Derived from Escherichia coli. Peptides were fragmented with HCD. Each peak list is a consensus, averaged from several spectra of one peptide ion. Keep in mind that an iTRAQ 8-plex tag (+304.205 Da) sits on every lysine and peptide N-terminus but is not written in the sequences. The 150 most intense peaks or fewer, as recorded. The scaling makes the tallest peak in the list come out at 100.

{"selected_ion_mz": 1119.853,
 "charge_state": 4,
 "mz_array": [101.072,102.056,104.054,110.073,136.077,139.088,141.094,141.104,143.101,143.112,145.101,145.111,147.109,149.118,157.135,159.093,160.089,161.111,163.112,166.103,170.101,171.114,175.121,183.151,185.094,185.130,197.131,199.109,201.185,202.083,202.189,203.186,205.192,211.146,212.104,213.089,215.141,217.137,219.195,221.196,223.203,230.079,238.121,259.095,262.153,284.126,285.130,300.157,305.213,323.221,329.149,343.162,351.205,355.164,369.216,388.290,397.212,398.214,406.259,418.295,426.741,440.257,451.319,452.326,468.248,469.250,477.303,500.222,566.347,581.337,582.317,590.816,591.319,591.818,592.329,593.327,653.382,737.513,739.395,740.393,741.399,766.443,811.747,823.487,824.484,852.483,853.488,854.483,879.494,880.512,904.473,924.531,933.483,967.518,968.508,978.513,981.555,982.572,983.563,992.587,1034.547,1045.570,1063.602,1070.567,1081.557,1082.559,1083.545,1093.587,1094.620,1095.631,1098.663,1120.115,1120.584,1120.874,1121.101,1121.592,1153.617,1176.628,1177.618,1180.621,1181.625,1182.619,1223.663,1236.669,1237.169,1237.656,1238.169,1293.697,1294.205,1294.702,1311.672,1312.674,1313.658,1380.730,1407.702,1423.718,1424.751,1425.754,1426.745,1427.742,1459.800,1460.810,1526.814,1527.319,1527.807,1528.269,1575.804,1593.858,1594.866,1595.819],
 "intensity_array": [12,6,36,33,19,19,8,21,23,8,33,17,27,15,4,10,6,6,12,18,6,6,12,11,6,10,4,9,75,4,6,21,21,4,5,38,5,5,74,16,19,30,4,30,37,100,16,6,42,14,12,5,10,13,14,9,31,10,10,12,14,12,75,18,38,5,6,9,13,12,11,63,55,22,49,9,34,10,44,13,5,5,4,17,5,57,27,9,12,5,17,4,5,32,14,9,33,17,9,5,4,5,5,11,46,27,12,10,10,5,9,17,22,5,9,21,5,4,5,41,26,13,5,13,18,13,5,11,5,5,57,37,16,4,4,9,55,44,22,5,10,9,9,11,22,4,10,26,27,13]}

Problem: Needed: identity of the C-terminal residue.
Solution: Lysine (K)

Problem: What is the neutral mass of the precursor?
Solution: The calculation (m/z − 1.00728) × 4 returns 4475.383 Da.

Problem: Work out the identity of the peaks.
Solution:
451.319 y1 +K
566.347 y2 +D
653.382 y3 +S
766.443 y4 +L
823.487 y5 +G
924.531 y6 +T
981.555 y7 +G
1094.620 y8 +I
1223.663 y9 +E
1593.858 y12 +PWS
1070.567 y14^2 +NK
1236.669 y17^2 +GQF
1526.814 y23^2
406.259 b1 +T
477.303 b2 +A
739.395 b4 +DF
852.483 b5 +I
967.518 b6 +N[Deamidated]
1081.557 b7 +N
1180.621 b8 +V
1311.672 b9 +M
1424.751 b10 +I
1293.697 y10-NH3
1575.804 y12-H2O
1407.702 b10-NH3
824.484 a5
284.126 PDA internal
300.157 DAL internal
329.149 N[Deamidated]NV internal
343.162 IN[Deamidated]N internal
397.212 IPDA internal
468.248 PDALA internal
500.222 PWSE internal
581.337 PDALAI internal
101.072 immonium Q
102.056 immonium E
104.054 immonium M
159.093 immonium W
305.213 tag ion
285.130 PDA internal+i
398.214 IPDA internal+i
452.326 y1+i
469.250 PDALA internal+i
740.393 b4+i
741.399 b4+2i
853.488 b5+i
854.483 b5+2i
968.508 b6+i
982.572 y7+i
983.563 y7+2i
1082.559 b7+i
1083.545 b7+2i
1095.631 y8+i
1181.625 b8+i
1182.619 b8+2i
1237.169 y17^2+i
1237.656 y17^2+2i
1238.169 y17^2+3i
1294.702 y10-NH3+i
1312.674 b9+i
1313.658 b9+2i
1425.754 b10+i
1426.745 b10+2i
1427.742 b10+3i
1527.319 y23^2+i
1527.807 y23^2+2i
1594.866 y12+i

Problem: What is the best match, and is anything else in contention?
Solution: TADFIN[Deamidated]NVMIPDALAIGQFNKPWSEIGTGLSDK
Confidence: good
Close rivals: TADFINN[Deamidated]VMIPDALAIGQFNKPWSEIGTGLSDK [speculative]
The doubt is over which residue is modified.

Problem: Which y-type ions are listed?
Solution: y1, y2, y3, y4, y5, y6, y7, y8, y9, y12, y14, y17 and y23.

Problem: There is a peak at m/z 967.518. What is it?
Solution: m/z 967.518 is identified as b6, representing the first 6 residues (TADFIN), charge 1+.